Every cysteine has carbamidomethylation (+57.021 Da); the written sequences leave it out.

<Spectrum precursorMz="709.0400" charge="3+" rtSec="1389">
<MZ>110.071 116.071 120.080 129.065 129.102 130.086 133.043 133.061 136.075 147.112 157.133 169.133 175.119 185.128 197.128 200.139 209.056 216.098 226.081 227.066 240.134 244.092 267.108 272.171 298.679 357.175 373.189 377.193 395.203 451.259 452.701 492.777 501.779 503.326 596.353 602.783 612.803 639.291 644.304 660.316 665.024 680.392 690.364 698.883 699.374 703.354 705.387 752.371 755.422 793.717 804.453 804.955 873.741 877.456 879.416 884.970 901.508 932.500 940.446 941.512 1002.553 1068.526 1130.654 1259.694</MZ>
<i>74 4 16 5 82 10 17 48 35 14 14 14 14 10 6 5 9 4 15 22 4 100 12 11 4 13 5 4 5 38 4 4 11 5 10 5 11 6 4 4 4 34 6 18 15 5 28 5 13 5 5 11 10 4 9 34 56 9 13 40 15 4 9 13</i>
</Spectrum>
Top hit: N(deam)QLCVLHEKTPVSDRVTK, probability 75% / NQ(deam)LCVLHEKTPVSDRVTK, probability 20%
These differ only in where the modification sits.
Organism: Homo sapiens
Neutral mass: 2124.098 Da
Peak annotations (first sequence):
110.071: immonium H
116.071: y2-NH3++
129.102: y1-H2O+
130.086: y1-NH3+
133.043: immonium C(cam)
147.112: y1+
169.133: internal PV-CO
197.128: internal PV
216.098: a2+
226.081: b2-H2O+
227.066: b2-NH3+
244.092: b2+
267.108: internal HE
357.175: b3+
373.189: internal LCV
377.193: internal HEK-H2O
395.203: internal HEK
451.259: y8++
492.777: y9-H2O++
501.779: y9++
503.326: y4+
612.803: b10++
690.364: y12-NH3++
698.883: y12++
705.387: y6+
755.422: y13++
804.453: y7+
804.955: y14++
884.970: y15++
901.508: y8+
932.500: y16-H2O++
941.512: y16++
1002.553: y9+
1130.654: y10+
1259.694: y11+

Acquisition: Taxonomy: Homo sapiens. Conditions of this sample: material: urine; clinical group: healthy; extract: protein fraction (ultrafiltration retentate, digested); fraction: fraction 7-9; method: LC-MS/MS, Q Exactive. Fragmentation was carried out by HCD.